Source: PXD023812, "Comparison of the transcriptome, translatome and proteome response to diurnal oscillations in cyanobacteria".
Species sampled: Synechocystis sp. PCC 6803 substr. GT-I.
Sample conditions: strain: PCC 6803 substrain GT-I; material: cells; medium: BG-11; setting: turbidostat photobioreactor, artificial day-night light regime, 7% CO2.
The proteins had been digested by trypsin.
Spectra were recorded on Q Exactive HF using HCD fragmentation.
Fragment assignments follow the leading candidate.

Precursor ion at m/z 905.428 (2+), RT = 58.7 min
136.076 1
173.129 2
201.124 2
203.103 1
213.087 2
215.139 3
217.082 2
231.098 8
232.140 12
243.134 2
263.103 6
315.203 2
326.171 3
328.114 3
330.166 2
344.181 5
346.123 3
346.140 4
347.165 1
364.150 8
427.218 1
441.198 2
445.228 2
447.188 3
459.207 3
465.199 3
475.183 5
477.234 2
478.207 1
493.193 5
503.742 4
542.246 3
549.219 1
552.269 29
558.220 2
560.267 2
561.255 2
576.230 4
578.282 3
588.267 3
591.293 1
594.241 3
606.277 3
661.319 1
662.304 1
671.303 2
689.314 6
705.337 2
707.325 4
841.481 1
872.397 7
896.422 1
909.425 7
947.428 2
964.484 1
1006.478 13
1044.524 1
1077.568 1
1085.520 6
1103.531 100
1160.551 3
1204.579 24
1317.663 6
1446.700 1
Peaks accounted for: internal TE-CO (203.103); internal TE-H2O (213.087); internal LT (215.139); internal DT (217.082); internal TE (231.098); y2 (232.140); internal EL (243.134); b2 (263.103); internal TEL-H2O (326.171); internal DTE-H2O (328.114); internal TEL (344.181); internal DTE (346.123); b3-H2O (346.140); y3 (347.165); b3 (364.150); internal TELT (445.228); internal DTEL (459.207); a4 (465.199); b4-H2O (475.183); y4 (478.207); b4 (493.193); y9²⁺ (503.742); y10²⁺ (552.269); a5 (578.282); b5-H2O (588.267); y5 (591.293); b5 (606.277); b6-H2O (689.314); y6 (705.337); b6 (707.325); prec-H2O²⁺ (896.422); y8 (909.425); y9 (1006.478); y10-H2O (1085.520); y10 (1103.531); y11 (1204.579); y12 (1317.663); y13 (1446.700)
Suggested sequence: FDTELTPPGFNLMDGR
Match probability: 99%
Runners-up: none found
Modifications: none
Calculated monoisotopic mass: 1808.8403 Da
Explained intensity: 85%
Bonds covered: 12 of 15
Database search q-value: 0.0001
Source protein: Putative thylakoid lumen peptidyl-prolyl cis-trans isomerase sll0408 (sll0408, Q55118)
Organism: Synechocystis sp.
Measured neutral mass: 1808.841 Da
Stretches of unproven order: F1-D2, G9-F10, G15-R16